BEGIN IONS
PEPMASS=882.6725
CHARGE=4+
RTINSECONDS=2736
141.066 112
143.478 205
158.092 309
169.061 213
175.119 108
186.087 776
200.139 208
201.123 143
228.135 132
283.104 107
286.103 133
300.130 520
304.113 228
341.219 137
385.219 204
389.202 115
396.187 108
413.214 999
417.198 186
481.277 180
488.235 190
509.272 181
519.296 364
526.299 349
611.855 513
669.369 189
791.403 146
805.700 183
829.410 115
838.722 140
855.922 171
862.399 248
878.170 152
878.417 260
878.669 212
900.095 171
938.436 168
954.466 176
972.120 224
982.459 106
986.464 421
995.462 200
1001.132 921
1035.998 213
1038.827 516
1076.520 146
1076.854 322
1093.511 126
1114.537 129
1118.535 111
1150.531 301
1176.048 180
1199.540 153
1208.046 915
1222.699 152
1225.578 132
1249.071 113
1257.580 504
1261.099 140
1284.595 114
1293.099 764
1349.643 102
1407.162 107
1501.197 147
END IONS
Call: NANLISTDIAVDNDVNM(ox)EEDDK(cm)PGPSRPATVR (very low)
Precursor neutral mass: 3526.661 Da
Interpreted peaks: 413.214: b4 | 186.087: b2 | 300.130: b3 | 519.296: y10^2 | 526.299: b5 | 1076.854: y29^3 | 158.092: a2 | 878.417: precursor-NH3^4 | 304.113: STD internal | 169.061: b2-NH3 | 878.669: precursor-NH3^4 isotope | 385.219: y7-NH3^2 | 417.198: ISTD internal | 509.272: b5-NH3 | 1199.540: y21-H2O^2 | 878.170: precursor-H2O^4 | 341.219: NLI internal | 286.103: STD-H2O internal | 829.410: b8 | 1284.595: y23-H2O^2 | 1249.071: y22-H2O^2 | 175.119: y1 | 396.187: b4-NH3 | 283.104: b3-NH3

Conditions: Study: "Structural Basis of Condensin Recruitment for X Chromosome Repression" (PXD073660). Source species: Caenorhabditis elegans. Proteins were cut into peptides with trypsin. The measurements were made on Orbitrap Ascend.